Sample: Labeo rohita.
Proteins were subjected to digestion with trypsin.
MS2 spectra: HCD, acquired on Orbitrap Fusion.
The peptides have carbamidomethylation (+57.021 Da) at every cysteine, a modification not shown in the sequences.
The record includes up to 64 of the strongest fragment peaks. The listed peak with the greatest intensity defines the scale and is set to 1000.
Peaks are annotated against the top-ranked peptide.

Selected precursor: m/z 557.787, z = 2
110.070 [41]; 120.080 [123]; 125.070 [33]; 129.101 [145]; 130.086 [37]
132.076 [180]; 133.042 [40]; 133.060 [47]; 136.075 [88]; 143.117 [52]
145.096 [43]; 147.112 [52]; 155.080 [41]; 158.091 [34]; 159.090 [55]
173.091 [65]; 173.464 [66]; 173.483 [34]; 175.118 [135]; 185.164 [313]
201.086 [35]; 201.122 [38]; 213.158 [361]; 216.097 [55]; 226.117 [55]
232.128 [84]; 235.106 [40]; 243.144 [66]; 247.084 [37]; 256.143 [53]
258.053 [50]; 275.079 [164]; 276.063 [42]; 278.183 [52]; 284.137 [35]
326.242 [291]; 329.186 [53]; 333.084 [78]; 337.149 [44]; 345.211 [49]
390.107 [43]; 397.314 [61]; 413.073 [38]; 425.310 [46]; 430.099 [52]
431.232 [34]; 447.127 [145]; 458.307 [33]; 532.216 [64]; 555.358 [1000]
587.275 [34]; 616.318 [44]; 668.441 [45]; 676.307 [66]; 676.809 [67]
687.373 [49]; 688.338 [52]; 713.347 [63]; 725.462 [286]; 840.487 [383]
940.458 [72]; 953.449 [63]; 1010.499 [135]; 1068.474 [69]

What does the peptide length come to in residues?
Residue count: 10.

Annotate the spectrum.
175.118 y(1) +R, 458.307 y(4) +ALV, 555.358 y(5) +P, 278.183 y(5)++, 668.441 y(6) +I, 725.462 y(7) +G, 840.487 y(8) +D, 275.079 b(2) +NC, 390.107 b(3) +D, 447.127 b(4) +G, 940.458 b(9), 158.091 y(1)-NH3, 258.053 b(2)-NH3, 430.099 b(4)-NH3, 247.084 a(2), 185.164 LV-CO internal, 213.158 LV internal, 276.063 CD internal, 333.084 CDG internal, 133.042 Imm-C(cam)

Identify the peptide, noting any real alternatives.
NCDGIPALVR
Estimated confidence: confident, 99%

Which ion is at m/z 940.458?
m/z 940.458 is due to b(9), that is, the first 9 residues (NCDGIPALV), charge 1+.

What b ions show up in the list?
b2, b3, b4 and b9.